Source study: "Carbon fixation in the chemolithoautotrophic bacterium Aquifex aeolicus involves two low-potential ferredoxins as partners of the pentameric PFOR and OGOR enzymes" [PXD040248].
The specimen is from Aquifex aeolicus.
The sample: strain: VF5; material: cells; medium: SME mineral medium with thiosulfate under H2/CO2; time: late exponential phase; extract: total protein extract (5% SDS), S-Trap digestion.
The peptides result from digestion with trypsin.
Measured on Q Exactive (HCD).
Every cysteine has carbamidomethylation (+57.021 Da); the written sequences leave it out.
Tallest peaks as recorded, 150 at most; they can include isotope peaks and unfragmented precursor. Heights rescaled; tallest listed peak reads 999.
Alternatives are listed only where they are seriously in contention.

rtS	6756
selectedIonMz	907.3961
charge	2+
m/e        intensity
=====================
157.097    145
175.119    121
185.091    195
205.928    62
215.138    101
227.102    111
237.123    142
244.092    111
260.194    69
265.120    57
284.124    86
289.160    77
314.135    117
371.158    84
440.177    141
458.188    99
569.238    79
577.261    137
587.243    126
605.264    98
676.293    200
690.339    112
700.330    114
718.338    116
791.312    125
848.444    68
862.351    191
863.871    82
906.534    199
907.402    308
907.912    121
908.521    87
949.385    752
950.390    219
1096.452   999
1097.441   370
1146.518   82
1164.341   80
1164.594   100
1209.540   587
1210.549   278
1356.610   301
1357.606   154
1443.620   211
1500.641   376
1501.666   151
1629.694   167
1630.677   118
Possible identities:
#1 SPEGSFLFSADEEENR 99%
Elemental formula: C77H112N20O31
Theoretical neutral mass: 1812.7802 Da
Error: -1.4 ppm
Backbone bonds with an ion: 13 of 15
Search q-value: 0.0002
Species: Aquifex aeolicus
Peptide ends: one end was not made by the enzyme
Residues whose order the peaks leave open: none
Peak labels: 157.097 -> a2; 175.119 -> y1; 185.091 -> b2; 227.102 -> internal-PE; 244.092 -> internal-EN; 284.124 -> internal-PEG; 289.160 -> y2; 314.135 -> b3; 371.158 -> b4; 440.177 -> b5-H2O; 458.188 -> b5; 577.261 -> a6; 587.243 -> b6-H2O; 605.264 -> b6; 676.293 -> y5; 690.339 -> a7; 700.330 -> b7-H2O; 718.338 -> b7; 791.312 -> y6; 862.351 -> y7; 863.871 -> y15^2+; 907.402 -> parent^2+; 949.385 -> y8; 950.390 -> y8 M+1; 1096.452 -> y9; 1209.540 -> y10; 1210.549 -> y10 M+1; 1356.610 -> y11; 1357.606 -> y11 M+1; 1443.620 -> y12; 1500.641 -> y13; 1629.694 -> y14